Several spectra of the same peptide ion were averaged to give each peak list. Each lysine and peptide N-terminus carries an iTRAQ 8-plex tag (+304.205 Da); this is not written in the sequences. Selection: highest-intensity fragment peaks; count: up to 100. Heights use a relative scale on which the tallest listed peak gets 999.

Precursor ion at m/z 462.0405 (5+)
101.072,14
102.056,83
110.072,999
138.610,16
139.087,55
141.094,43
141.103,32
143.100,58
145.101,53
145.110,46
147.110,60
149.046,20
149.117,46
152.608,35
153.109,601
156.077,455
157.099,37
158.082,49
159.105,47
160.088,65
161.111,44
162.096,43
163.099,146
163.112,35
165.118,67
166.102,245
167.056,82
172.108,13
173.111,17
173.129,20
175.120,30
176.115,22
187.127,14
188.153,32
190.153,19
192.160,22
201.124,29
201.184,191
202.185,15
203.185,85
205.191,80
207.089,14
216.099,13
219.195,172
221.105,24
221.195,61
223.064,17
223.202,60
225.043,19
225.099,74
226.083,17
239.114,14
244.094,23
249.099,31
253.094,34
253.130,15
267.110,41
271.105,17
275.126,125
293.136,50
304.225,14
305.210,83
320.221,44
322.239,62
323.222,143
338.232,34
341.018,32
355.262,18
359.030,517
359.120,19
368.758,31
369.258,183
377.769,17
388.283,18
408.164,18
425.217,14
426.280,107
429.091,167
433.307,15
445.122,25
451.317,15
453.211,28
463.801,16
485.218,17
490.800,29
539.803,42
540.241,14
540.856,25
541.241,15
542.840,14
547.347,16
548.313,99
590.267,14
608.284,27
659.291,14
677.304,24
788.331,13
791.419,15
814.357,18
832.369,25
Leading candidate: KNEDIEHSHTVDHH (high)
Mods: only the fixed ones
Chemical formula: C84[13C]14H152N30[15N]2O32
Calculated mass: 2305.1661 Da
Intensity explained: 35%
Bonds covered: 10 of 13
Protein's organism: Escherichia coli
Residues the ladder does not order: I5-E6, S8-H9, T10-V11
Peak annotations: [(110.072, "imm. H"), (156.077, "y1"), (369.258, "b1^2"), (275.126, "y2-H2O"), (426.280, "b2^2"), (548.313, "b4^2"), (102.056, "imm. E"), (305.210, "cleaved tag"), (293.136, "y2"), (539.803, "b4-NH3^2"), (490.800, "b3^2"), (453.211, "internal HTVD"), (608.284, "y5"), (832.369, "y7"), (359.120, "internal NED"), (814.357, "y7-H2O"), (408.164, "y3"), (485.218, "y8^2"), (590.267, "y5-H2O"), (425.217, "internal SHTV")]

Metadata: Species of origin: Escherichia coli. Dissociation method: HCD.